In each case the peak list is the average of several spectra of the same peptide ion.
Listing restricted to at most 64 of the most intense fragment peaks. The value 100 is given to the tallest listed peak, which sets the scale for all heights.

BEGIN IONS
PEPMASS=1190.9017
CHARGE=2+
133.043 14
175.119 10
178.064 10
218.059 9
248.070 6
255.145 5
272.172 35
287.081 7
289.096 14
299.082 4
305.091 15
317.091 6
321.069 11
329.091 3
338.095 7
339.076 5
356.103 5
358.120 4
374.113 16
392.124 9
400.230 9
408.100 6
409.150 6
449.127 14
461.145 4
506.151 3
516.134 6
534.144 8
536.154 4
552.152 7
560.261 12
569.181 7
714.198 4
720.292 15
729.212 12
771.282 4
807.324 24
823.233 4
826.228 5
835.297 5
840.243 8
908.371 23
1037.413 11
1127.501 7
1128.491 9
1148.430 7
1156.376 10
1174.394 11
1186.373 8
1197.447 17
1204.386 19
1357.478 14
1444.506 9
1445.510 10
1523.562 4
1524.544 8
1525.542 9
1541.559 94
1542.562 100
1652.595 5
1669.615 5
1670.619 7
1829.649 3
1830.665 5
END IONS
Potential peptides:
- C[+57.0215]GSSC[+57.0215]C[+57.0215]QPSC[+57.0215]C[+57.0215]ETSC[+57.0215]C[+57.0215]QPR, 0.99
Mods: carbamidomethylation on C1, carbamidomethylation on C5, carbamidomethylation on C6, carbamidomethylation on C10, carbamidomethylation on C11, carbamidomethylation on C15 and carbamidomethylation on C16 | Formula: C84H137N31O36S7 | Intensity explained: 77% | Backbone bonds with an ion: 17 of 18 | Order not fixed by the main ion series: C1-G2
Identified fragments:
- 175.119: y1 +R
- 272.172: y2 +P
- 400.230: y3 +Q
- 560.261: y4 +C[+57.0215]
- 720.292: y5 +C[+57.0215]
- 807.324: y6 +S
- 908.371: y7 +T
- 1037.413: y8 +E
- 1197.447: y9 +C[+57.0215]
- 1357.478: y10 +C[+57.0215]
- 1444.506: y11 +S
- 1541.559: y12 +P
- 771.282: y12 2+
- 1669.615: y13 +Q
- 1829.649: y14 +C[+57.0215]
- 218.059: b2 +C[+57.0215]G
- 305.091: b3 +S
- 392.124: b4 +S
- 552.152: b5 +C[+57.0215]
- 840.243: b7 +C[+57.0215]Q
- 255.145: y2-NH3
- 1523.562: y12-H2O
- 1524.544: y12-NH3
- 1652.595: y13-NH3
- 287.081: b3-H2O
- 374.113: b4-H2O
- 534.144: b5-H2O
- 133.043: a1
- 248.070: int(SC[+57.0215])
- 289.096: int(C[+57.0215]Q)
- 321.069: int(C[+57.0215]C[+57.0215])
- 408.100: int(SC[+57.0215]C[+57.0215])
- 449.127: int(C[+57.0215]C[+57.0215]Q)
- 536.154: int(SC[+57.0215]C[+57.0215]Q)
- 1445.510: y11 13C
- 1525.542: y12-NH3 13C
- 1542.562: y12 13C
- 1670.619: y13 13C
- 1830.665: y14 13C

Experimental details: The sample derives from Homo sapiens. Fragmentation by HCD.